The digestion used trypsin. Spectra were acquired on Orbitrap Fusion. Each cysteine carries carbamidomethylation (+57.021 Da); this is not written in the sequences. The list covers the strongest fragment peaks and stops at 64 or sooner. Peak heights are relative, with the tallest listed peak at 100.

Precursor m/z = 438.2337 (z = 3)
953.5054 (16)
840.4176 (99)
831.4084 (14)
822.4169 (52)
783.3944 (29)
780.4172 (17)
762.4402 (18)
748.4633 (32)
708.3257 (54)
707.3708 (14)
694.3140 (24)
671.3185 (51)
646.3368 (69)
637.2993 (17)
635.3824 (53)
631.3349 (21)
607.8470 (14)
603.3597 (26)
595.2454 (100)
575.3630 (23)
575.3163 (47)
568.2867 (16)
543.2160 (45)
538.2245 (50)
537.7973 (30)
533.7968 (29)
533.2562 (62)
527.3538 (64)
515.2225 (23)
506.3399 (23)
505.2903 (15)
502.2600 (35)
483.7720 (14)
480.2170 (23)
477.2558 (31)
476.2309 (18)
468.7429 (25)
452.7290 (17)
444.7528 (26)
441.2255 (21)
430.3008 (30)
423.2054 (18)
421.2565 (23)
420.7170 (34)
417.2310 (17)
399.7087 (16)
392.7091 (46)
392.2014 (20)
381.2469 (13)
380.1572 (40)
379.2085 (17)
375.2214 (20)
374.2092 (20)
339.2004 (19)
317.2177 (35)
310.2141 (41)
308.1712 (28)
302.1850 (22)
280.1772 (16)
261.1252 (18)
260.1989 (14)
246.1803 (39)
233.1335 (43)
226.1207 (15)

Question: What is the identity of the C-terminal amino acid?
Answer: Lysine (K).

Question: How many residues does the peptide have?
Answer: Number of residues: 12.

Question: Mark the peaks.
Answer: 246.18 (y2), 476.23 (y4), 533.26 (y5), 646.34 (y6), 783.39 (y7), 392.20 (y7²⁺), 840.42 (y8), 420.72 (y8²⁺), 953.51 (y9), 477.26 (y9²⁺), 533.80 (y10²⁺), 822.42 (y8-H2O), 468.74 (y9-NH3²⁺), 603.36 (b6-CH4SO), 762.44 (b7-H2O), 308.17 (internal-IGH), 374.21 (internal-M(+15.99)LI), 421.26 (internal-LIGH)

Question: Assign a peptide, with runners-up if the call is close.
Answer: VM(+15.99)LIGHLGDDVK
Confidence in the match: firm
Next best: nothing close

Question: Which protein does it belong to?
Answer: Single-stranded DNA-binding protein (ssb_1, A0AAC9GHF3, Flavobacterium anhuiense), residues 16 to 27 (shared; other genes: 1).